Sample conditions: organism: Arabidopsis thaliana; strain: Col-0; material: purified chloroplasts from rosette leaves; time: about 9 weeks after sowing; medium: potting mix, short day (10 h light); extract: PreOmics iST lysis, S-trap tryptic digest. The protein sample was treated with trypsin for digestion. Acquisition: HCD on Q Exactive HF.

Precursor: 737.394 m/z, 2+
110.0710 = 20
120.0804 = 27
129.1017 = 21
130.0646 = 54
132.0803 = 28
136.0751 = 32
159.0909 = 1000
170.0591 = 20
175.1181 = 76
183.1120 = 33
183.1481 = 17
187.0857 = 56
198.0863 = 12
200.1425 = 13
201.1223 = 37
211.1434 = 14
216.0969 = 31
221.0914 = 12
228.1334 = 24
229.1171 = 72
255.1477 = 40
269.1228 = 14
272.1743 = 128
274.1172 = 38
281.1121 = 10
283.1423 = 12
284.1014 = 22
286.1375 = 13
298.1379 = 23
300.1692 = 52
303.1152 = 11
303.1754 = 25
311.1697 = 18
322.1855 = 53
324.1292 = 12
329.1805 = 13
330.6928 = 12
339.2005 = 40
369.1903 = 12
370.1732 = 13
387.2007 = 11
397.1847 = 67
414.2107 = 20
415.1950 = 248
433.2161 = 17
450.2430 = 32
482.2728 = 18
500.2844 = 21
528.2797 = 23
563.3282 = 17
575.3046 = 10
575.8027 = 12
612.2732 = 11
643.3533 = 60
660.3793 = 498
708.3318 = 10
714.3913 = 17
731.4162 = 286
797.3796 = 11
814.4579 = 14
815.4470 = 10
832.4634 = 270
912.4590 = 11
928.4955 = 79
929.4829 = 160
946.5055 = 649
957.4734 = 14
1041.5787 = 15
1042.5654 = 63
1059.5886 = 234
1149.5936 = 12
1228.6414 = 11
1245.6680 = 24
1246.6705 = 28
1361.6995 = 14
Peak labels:
ion	m/z
y1	175.1181
y2	322.1855
y3	450.2430
y4	563.3282
y5	660.3793
y6	731.4162
y7	832.4634
y8	946.5055
y9	1059.5886
y10	1245.6680
b2	229.1171
b3	415.1950
b4	528.2797
y3-NH3	433.2161
y5-NH3	643.3533
y6-NH3	714.3913
y7-H2O	814.4579
y8-H2O	928.4955
y8-NH3	929.4829
y9-H2O	1041.5787
y9-NH3	1042.5654
y10-NH3	1228.6414
b3-H2O	397.1847
b7-NH3	797.3796
a2	201.1223
a3	387.2007
a4	500.2844
int(PL-CO)	183.1481
int(NT-H2O)	198.0863
int(PL)	211.1434
int(NT)	216.0969
int(LN)	228.1334
int(WL-CO)	272.1743
int(WL)	300.1692
int(LNT-H2O)	311.1697
int(LNT)	329.1805
int(PLQ)	339.2005
int(WLN)	414.2107
imm(F)	120.0804
imm(W)	159.0909
y10 iso1	1246.6705
What it could be:
1. LDWLNTAPLQFR (prob. 0.99)
Modifications: none
Chemical formula: C69H104N18O18
Monoisotopic mass: 1472.7776 Da
Bond coverage: 10 of 11
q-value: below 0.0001